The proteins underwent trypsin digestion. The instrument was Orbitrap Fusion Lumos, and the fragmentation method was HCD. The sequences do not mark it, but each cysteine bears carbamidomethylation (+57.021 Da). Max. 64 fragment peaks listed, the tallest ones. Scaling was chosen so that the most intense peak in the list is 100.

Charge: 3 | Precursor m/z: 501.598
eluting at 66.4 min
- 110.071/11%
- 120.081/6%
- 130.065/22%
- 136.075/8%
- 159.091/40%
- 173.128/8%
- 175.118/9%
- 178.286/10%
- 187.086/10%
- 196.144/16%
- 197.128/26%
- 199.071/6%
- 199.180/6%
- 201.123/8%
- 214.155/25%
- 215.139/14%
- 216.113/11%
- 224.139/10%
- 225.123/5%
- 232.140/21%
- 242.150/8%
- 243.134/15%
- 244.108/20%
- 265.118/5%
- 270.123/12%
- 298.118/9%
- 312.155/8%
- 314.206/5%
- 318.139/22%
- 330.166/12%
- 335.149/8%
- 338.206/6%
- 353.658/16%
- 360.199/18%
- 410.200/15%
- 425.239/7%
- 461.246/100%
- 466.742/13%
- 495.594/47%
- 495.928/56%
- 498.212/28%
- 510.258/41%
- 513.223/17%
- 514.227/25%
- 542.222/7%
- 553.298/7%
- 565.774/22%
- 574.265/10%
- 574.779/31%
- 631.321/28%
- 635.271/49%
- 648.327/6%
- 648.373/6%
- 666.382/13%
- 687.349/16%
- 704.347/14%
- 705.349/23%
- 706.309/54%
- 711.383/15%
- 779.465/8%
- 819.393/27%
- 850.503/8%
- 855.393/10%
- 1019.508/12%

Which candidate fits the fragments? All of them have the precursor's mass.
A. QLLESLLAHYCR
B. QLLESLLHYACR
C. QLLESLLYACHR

Option A. b and y ions matched to peaks: 15 for A, 12 for B and 11 for C.

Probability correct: 99%
Ion assignments: 495.93 = p-H2O+++ isotope, 706.31 = y5, 635.27 = y4, 495.59 = p-H2O+++, 510.26 = y8++, 574.78 = y9++, 631.32 = y10++, 498.21 = y3, 819.39 = y6, 214.16 = a2, 565.77 = y9-H2O++, 318.14 = y4++, 353.66 = y5++, 410.20 = y6++, 243.13 = internal LE, 215.14 = internal LE-CO, 666.38 = b6-H2O, 466.74 = y7++, 330.17 = internal LES, 1019.51 = y8, 110.07 = immonium H, 224.14 = b2-H2O, 175.12 = y1, 201.12 = internal SL, 242.15 = b2, 779.47 = b7-H2O, 136.08 = immonium Y, 850.50 = b8-H2O, 173.13 = internal SL-CO, 312.16 = internal LES-H2O, 335.15 = y2, 553.30 = b5-H2O, 338.21 = b3-NH3, 314.21 = internal SLL, 225.12 = b2-NH3